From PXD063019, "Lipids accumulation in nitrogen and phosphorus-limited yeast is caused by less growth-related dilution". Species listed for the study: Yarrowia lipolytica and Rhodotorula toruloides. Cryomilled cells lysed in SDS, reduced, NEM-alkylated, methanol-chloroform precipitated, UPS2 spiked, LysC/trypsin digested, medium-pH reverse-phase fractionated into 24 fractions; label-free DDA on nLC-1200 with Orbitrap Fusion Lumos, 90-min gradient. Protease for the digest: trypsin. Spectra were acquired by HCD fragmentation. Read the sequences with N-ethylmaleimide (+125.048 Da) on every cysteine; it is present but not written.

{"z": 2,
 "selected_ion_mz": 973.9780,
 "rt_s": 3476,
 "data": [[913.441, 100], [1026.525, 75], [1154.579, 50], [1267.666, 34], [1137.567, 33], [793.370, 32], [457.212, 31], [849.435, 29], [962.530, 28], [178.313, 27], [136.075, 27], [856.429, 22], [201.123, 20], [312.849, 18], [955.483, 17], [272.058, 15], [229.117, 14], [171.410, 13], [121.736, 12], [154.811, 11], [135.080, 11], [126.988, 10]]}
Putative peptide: EVYSSNLQLGGTQIM(+15.99)YK [probable, 90%]
Mods: oxidation on M15 | Calculated mass: 1945.9455 Da | Precursor mass error: -2.1 ppm | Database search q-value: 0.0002 | Order not fixed by the main ion series: E1-V2, Y3-N6, G11-I14, M15-K17
Peak labels: 136.075: immonium Y | 201.123: a2+ | 229.117: b2+ | 457.212: y3+ | 793.370: b7+ | 856.429: y7+ | 913.441: y8+ | 962.530: y9-CH4SO+ | 1026.525: y9+ | 1137.567: y10-NH3+ | 1154.579: y10+ | 1267.666: y11+